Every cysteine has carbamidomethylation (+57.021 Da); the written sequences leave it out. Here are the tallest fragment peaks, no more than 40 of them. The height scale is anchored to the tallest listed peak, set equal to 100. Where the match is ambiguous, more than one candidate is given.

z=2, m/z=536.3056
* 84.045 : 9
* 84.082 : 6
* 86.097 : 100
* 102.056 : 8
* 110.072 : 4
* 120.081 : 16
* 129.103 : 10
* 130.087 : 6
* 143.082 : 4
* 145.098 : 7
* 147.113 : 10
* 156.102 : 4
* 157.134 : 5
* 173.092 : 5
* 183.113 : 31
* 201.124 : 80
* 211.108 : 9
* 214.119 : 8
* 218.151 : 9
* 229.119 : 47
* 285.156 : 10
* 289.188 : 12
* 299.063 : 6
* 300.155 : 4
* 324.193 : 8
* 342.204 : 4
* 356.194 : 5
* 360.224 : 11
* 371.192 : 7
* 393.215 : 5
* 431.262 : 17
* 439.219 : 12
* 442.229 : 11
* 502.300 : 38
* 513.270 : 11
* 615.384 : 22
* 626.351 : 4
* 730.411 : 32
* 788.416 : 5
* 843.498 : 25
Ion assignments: y1 +K at 147.113, y2 +A at 218.151, y3 +A at 289.188, y4 +A at 360.224, y5 +A at 431.262, y6 +A at 502.300, y7 +I at 615.384, y8 +D at 730.411, y9 +L at 843.498, b2 +EV at 229.119, b3 +L at 342.204, y1-H2O at 129.103, y1-NH3 at 130.087, b2-H2O at 211.108, b3-H2O at 324.193, b4-H2O at 439.219, a1 at 102.056, a2 at 201.124, int(AA) at 143.082, int(AAA) at 214.119, int(AAAA) at 285.156, int(DIA) at 300.155, int(DIAA) at 371.192, imm(E-H2O) at 84.045, imm(K-NH3) at 84.082, imm(L/I) at 86.097
Sequence: EVLDIAAAAAK
Match probability: 0.99
Calculated mass: 1070.5972 Da
Precursor error: -0.5 ppm
Bonds covered: 9 of 10
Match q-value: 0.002
Neutral mass: 1070.597 Da

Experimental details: The sample was obtained from Fusarium graminearum. Conditions of this sample: extract: stress granule-enriched fraction. Protease for the digest: trypsin. MS used: Q Exactive.